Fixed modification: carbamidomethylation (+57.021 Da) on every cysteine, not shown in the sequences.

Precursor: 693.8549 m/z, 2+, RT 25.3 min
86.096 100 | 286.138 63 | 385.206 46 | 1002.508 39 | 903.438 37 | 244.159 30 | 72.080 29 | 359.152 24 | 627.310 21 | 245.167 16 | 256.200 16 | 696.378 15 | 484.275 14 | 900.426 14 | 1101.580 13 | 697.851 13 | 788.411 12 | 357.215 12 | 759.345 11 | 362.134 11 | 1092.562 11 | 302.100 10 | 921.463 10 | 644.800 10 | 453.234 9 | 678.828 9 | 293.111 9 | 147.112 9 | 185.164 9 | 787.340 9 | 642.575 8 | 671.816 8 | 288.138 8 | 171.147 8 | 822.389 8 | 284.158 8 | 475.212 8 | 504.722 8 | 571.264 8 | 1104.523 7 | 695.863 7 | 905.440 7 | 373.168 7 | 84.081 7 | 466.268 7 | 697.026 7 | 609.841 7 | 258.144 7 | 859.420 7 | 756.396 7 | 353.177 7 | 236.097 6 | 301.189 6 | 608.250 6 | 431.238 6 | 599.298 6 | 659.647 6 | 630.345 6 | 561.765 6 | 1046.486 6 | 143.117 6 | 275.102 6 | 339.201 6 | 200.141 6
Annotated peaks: 72.080 (imm. V), 84.081 (imm. K-NH3), 86.096 (imm. L/I), 147.112 (y1), 258.144 (a3), 286.138 (b3), 373.168 (internal VDGT), 385.206 (b4), 466.268 (b5-H2O), 484.275 (b5), 599.298 (b6), 630.345 (y6), 788.411 (y8), 903.438 (y9), 1002.508 (y10), 1101.580 (y11)
Best hit: GDIVVDGTSIADPK
Conf.: 90%
Close rivals: none found
Calculated mass: 1385.7038 Da | Error: -6.2 ppm | Explained intensity: 47%

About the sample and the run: This one is from Pseudomonas taiwanensis. The sample: strain: VLB120; material: cells. Peptides were produced with trypsin as the protease. Which instrument? 6550 iFunnel Q-TOF LC/MS.